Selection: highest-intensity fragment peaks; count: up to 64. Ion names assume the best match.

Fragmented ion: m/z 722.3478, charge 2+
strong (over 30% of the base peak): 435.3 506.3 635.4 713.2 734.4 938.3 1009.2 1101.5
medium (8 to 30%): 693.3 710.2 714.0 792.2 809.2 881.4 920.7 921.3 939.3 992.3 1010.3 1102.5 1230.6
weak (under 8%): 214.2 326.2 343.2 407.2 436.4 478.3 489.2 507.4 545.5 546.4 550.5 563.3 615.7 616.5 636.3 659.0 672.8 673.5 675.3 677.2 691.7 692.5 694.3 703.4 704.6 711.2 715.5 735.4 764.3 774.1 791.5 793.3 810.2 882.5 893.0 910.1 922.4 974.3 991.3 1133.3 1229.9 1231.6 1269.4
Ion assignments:
214.2	b2
326.2	b3-NH3
343.2	b3
435.3	y3
436.4	y3 iso1
478.3	a4
506.3	y4 or b4
546.4	b5-NH3
563.3	b5
635.4	y5
636.3	y5 iso1
672.8	y11²⁺
693.3	b6-NH3
694.3	b6-NH3 iso1
710.2	b6
711.2	b6 iso1
713.2	p-H2O²⁺
734.4	y6
735.4	y6 iso1
791.5	b7-H2O
792.2	b7-NH3
793.3	b7-NH3 iso1
809.2	b7
810.2	b7 iso1
881.4	y7
882.5	y7 iso1
921.3	b8-NH3 or y8-NH3
938.3	y8 or b8
991.3	b9-H2O
992.3	b9-NH3
1009.2	b9
1010.3	b9 iso1
1101.5	y9
1102.5	y9 iso1
1230.6	y10
1231.6	y10 iso1
Ranked matches:
#1 VNEYGFVEAPYR (prob. 0.99)
Formula: C67H94N16O20
Calculated monoisotopic mass: 1442.6830 Da
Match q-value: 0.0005
Source protein: DNA-directed RNA polymerase subunit beta (rpoB, A0A1M5ZRY5)
Location: 564-575

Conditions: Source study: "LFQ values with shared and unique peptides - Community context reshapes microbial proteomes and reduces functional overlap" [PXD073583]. Conditions of this sample: medium: YCFA medium. The sample was digested using trypsin. Which fragmentation method? CID. The fragment scans are low resolution (about ±0.5 m/z).